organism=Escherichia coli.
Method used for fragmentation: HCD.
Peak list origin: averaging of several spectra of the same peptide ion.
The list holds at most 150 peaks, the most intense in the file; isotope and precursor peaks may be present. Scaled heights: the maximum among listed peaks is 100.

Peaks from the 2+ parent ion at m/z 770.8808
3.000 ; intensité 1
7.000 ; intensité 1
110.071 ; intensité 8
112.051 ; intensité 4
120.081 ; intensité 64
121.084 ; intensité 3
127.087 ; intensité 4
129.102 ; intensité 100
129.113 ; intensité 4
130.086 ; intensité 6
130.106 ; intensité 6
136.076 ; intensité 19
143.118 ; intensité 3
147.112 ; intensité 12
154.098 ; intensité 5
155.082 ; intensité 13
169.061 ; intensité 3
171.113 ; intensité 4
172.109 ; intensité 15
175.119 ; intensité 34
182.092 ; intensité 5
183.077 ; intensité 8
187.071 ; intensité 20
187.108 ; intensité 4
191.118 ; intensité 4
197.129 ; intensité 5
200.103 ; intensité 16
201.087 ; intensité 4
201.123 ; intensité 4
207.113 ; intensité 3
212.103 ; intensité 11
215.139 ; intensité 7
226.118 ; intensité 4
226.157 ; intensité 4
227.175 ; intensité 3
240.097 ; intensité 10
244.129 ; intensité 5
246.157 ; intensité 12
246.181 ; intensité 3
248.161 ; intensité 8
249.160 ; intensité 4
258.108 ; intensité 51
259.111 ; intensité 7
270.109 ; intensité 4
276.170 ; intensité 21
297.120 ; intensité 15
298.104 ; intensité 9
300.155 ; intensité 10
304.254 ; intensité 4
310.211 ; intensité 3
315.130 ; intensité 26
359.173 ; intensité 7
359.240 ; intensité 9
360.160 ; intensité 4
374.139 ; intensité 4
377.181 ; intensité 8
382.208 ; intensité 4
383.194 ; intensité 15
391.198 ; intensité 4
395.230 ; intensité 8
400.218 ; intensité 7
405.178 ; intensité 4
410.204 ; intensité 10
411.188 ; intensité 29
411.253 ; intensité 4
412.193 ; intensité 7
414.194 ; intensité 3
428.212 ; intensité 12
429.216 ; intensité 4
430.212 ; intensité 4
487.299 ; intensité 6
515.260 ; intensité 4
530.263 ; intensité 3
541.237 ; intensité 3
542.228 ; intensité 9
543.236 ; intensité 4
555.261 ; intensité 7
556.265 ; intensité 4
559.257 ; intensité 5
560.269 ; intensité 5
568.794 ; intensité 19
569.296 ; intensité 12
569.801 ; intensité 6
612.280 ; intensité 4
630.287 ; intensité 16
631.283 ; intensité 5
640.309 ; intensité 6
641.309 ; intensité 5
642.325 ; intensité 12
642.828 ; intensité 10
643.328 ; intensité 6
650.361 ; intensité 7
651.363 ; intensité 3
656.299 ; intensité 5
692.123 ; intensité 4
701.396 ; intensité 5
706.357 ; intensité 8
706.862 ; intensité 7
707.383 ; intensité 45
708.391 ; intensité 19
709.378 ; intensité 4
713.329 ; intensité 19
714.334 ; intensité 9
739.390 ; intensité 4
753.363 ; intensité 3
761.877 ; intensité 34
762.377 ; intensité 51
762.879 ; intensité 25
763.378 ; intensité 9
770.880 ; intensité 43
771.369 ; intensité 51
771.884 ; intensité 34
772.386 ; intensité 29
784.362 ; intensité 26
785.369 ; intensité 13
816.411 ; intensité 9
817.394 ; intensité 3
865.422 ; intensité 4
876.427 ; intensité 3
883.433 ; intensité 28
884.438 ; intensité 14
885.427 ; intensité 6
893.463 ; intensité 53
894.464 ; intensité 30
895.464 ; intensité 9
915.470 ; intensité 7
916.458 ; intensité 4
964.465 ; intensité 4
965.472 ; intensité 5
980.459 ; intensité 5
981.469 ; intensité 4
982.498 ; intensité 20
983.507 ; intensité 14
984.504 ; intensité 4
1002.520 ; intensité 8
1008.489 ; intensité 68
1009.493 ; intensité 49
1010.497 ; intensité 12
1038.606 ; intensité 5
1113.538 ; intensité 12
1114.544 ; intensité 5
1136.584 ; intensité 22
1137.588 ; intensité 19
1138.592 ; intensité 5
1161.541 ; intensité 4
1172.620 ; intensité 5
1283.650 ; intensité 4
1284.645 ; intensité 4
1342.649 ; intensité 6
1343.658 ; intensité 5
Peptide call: EGAFKDWGYQLAR (99%)
Modified residues: none; Chemical formula: C71H101N19O20; Intensity explained: 56%; Source protein: Isocitrate dehydrogenase [NADP] (icd, P08200); Location: 238-250
Ion assignments:
175.119 → y_1+
246.157 → y_2+
359.240 → y_3+
487.299 → y_4+
650.361 → y_5+
707.383 → y_6+
893.463 → y_7+
1008.489 → y_8+
1136.584 → y_9+
568.794 → y_9++
1283.650 → y_10+
642.325 → y_10++
706.357 → y_12++
187.071 → b_2+
258.108 → b_3+
405.178 → b_4+
169.061 → b_2-H2O+
240.097 → b_3-H2O+
515.260 → b_5-H2O+
630.287 → b_6-H2O+
377.181 → a_4+
761.877 → p-H2O++
770.880 → p++
244.129 → int(KD)
276.170 → int(FK)
391.198 → int(FKD)
430.212 → int(KDW)
120.081 → imm. F
129.113 → imm. R
136.076 → imm. Y
121.084 → imm. F isotope
259.111 → b_3+ isotope
569.296 → y_9++ isotope
569.801 → y_9++ 2nd isotope
631.283 → b_6-H2O+ isotope
642.828 → y_10++ isotope
643.328 → y_10++ 2nd isotope
651.363 → y_5+ isotope
706.862 → y_12++ isotope
708.391 → y_6+ isotope
762.377 → p-H2O++ isotope
762.879 → p-H2O++ 2nd isotope
763.378 → p-H2O++ 3rd isotope
771.369 → p++ isotope
771.884 → p++ 2nd isotope
772.386 → p++ 3rd isotope
894.464 → y_7+ isotope
895.464 → y_7+ 2nd isotope
1009.493 → y_8+ isotope
1010.497 → y_8+ 2nd isotope
1137.588 → y_9+ isotope
1138.592 → y_9+ 2nd isotope
1284.645 → y_10+ isotope